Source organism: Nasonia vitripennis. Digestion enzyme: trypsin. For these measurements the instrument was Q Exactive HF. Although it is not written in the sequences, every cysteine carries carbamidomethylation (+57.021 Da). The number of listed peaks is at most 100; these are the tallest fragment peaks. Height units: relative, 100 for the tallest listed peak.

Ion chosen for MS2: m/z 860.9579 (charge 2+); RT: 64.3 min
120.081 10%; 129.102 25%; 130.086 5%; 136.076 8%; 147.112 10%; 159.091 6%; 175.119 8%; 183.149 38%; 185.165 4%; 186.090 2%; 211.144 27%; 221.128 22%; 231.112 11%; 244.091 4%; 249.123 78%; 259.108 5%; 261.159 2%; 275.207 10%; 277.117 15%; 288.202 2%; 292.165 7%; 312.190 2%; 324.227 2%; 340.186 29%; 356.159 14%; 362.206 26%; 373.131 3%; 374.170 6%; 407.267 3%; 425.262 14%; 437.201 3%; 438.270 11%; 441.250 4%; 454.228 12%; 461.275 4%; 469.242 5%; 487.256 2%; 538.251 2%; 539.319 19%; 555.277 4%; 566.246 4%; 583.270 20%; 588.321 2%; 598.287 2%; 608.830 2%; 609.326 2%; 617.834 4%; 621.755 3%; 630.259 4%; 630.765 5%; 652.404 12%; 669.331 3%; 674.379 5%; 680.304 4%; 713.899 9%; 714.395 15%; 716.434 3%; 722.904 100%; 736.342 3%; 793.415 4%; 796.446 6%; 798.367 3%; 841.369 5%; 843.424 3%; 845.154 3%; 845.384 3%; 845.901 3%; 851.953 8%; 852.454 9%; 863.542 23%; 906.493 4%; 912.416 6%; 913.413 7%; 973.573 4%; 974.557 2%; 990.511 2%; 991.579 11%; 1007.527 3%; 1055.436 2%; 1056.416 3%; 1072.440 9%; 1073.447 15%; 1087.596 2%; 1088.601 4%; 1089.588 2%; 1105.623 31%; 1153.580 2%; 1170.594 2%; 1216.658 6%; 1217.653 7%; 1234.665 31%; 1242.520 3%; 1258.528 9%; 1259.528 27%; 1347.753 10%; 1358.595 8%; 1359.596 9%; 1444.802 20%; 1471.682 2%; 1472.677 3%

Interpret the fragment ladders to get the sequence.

From precursor m/z 860.9579 and charge 2+, the neutral mass comes to 1719.901 Da.

y ladder (C-terminus first), start = water + proton (19.018):
y1 147.112: +128.094 = K
y2 275.207: +128.095 = K
y3 438.270: +163.063 = Y
y4 539.319: +101.049 = T
y5 652.404: +113.085 = L/I
y(n) 991.579: +339.175 = an open gap
y(n) 1105.623: +114.044 = N
y(n) 1234.665: +129.042 = E
y(n) 1347.753: +113.088 = L/I
y(n) 1444.802: +97.049 = P
Last y ion to MH+: 276.11 = a gap that fits E + F (order open)

b ladder, starting at 1.007 for a proton, read from the N-terminus:
b2 277.117: +276.110 = a gap that fits E + F (order open)
b3 374.170: +97.053 = P
b4 487.256: +113.086 = L/I

Combined: <gap 276.110>PLEN<gap 339.175>LTYKK. These steps give only the mass of each gap. Each L may be isoleucine.

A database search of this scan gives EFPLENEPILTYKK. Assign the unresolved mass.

Gap 276.110 -> EF (276.111)
Gap 339.175 -> EPI (339.179)
Its calculated mass is 1719.908 Da, and the precursor gives 1719.901.

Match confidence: 99%
Explained peaks: y12 2+ at 722.904; a2 at 249.123; int. PL-CO at 183.149; y10 at 1234.665; y9 at 1105.623; int. PLE at 340.186; int. PL at 211.144; y1-H2O at 129.102; y12 at 1444.802; int. PLENE at 583.270; y4 at 539.319; b2 at 277.117; y12-NH3 2+ at 714.395; b3-H2O at 356.159; y5 at 652.404; int. PLEN at 454.228; y3 at 438.270; y8 at 991.579; y1 at 147.112; y11 at 1347.753; immonium F at 120.081; y2 at 275.207; y12-H2O 2+ at 713.899; p-NH3 2+ at 852.454; immonium Y at 136.076; p-H2O 2+ at 851.953; int. YK at 292.165; y10-H2O iso1 at 1217.653; y10-H2O at 1216.658; b3 at 374.170; y13 2+ at 796.446; b4-H2O at 469.242; y11 2+ at 674.379; b2-H2O at 259.108; b7-H2O at 841.369; y1-NH3 at 130.086; y10 2+ at 617.834; y9-NH3 at 1088.601; y8-H2O at 973.573; int. EN at 244.091; int. PILTYK at 716.434; b5-H2O at 598.287; y10-NH3 2+ at 609.326; b4 at 487.256; int. PIL at 324.227; y8-NH3 at 974.557; y10-H2O 2+ at 608.830